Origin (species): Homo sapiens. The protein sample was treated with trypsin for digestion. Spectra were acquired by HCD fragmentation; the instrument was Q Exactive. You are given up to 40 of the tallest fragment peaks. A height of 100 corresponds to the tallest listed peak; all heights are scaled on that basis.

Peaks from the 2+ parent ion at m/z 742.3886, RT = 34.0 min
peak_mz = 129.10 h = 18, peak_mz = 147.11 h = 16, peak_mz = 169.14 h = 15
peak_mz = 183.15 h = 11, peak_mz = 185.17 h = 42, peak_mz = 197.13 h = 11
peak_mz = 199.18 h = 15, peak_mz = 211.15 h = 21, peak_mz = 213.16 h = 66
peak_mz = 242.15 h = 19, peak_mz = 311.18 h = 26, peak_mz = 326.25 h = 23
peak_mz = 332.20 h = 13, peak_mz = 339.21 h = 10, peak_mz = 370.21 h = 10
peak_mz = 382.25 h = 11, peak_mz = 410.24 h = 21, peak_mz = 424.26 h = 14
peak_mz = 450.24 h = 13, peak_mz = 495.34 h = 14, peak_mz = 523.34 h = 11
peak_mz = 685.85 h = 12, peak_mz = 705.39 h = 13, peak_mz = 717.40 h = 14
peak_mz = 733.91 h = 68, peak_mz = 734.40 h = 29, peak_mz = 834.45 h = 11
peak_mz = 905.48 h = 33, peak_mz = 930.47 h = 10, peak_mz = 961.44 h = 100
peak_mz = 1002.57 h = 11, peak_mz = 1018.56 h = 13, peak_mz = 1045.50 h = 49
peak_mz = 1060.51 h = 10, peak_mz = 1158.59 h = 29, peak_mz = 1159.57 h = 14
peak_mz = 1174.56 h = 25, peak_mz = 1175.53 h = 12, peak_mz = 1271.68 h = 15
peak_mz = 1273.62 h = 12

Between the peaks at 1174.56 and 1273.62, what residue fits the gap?
The step is 99.06; valine (V) has residue mass 99.07 and matches it.

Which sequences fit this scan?
IPVNVPEAQEEMK (prob. 99%)

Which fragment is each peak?
129.10 y1-H2O; 147.11 y1; 183.15 a2; 211.15 b2; 311.18 int. PVN; 410.24 int. PVNV; 424.26 b4; 523.34 b5; 685.85 y12(2+); 961.44 y8; 1060.51 y9; 1174.56 y10; 1273.62 y11

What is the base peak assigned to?
The signal at m/z 961.44 corresponds to y8, namely the last 8 residues (PEAQEEMK), charge 1+.

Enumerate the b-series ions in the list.
b2, b4 and b5.